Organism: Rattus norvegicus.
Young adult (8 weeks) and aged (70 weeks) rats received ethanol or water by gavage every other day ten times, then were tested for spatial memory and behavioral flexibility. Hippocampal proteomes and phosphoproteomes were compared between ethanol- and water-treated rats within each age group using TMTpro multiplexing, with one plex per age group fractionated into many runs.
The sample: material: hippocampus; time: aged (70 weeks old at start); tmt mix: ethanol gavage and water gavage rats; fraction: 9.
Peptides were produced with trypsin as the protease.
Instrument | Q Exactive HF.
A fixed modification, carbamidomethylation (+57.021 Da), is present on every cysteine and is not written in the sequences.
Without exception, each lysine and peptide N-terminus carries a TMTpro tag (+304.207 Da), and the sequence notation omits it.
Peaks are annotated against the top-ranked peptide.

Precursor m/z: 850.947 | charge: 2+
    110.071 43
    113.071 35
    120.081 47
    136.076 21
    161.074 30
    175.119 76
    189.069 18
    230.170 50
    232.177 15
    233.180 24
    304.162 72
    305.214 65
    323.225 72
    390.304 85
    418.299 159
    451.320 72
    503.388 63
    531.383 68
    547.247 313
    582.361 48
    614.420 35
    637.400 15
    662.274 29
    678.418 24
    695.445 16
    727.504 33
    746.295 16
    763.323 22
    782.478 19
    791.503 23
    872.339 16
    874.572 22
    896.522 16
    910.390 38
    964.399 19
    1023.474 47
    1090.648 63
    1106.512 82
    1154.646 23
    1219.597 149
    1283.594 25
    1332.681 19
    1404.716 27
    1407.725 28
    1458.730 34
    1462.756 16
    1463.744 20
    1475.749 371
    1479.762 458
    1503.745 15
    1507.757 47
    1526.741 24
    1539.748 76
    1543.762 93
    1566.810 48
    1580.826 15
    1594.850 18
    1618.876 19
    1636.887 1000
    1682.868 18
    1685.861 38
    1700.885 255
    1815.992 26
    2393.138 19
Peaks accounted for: {"120.081": "F immonium", "175.119": "y1", "304.162": "y2", "305.214": "tag ion", "390.304": "a1", "418.299": "b1", "503.388": "a2", "531.383": "b2", "547.247": "y5", "614.420": "b3-CH4SO", "662.274": "y6", "678.418": "b3", "727.504": "b4-CH4SO", "746.295": "y7-NH3", "763.323": "y7", "791.503": "b4", "874.572": "b5-CH4SO", "910.390": "y8", "1023.474": "y9", "1090.648": "b7-CH4SO", "1106.512": "y10-CH4SO", "1154.646": "b7", "1219.597": "y11-CH4SO", "1283.594": "y11", "1700.885": "precursor"}
Best hit: IIM(ox)LFTDGGEER - 0.99
Theoretical neutral mass: 1699.8776 Da
Explained intensity: 38%
Observed mass: 1699.879 Da
Residues whose order the peaks leave open: G8-E10